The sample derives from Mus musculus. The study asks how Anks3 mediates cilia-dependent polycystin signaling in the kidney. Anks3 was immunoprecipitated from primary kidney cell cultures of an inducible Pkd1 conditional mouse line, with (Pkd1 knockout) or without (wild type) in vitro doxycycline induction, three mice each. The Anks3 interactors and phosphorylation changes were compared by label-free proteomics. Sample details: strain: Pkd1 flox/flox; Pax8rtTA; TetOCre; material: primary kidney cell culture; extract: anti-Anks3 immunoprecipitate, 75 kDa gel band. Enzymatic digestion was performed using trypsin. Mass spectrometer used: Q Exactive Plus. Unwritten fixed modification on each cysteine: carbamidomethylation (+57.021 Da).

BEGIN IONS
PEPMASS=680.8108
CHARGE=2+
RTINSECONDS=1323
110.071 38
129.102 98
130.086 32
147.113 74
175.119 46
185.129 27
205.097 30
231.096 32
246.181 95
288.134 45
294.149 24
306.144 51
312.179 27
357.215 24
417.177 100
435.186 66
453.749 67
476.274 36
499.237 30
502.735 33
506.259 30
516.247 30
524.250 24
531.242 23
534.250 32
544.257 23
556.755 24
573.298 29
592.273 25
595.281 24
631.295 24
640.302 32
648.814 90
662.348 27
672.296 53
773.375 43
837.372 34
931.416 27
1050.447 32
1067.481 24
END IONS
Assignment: LADSHAESANAM[+15.9949]K
Confidence: 99%
Also possible: none in contention
Modified residues: oxidation on M12; Chemical formula: C54H89N17O22S; Matched intensity: 42%; Bond coverage: 6 of 12; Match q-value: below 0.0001
Fragment annotation:
- y1-H2O, 129.102
- parent-CH4SO++, 648.814
- y1, 147.113
- parent-NH3++, 672.296
- imm(H), 110.071
- y8, 837.372
- b11++, 534.250
- b11-NH3, 1050.447
- y1-NH3, 130.086
- y10-CH4SO++, 499.237
- y6-CH4SO, 573.298
- b2, 185.129
- b5, 524.250
- b11, 1067.481
- y2, 294.149
- b6, 595.281
- y10++, 531.242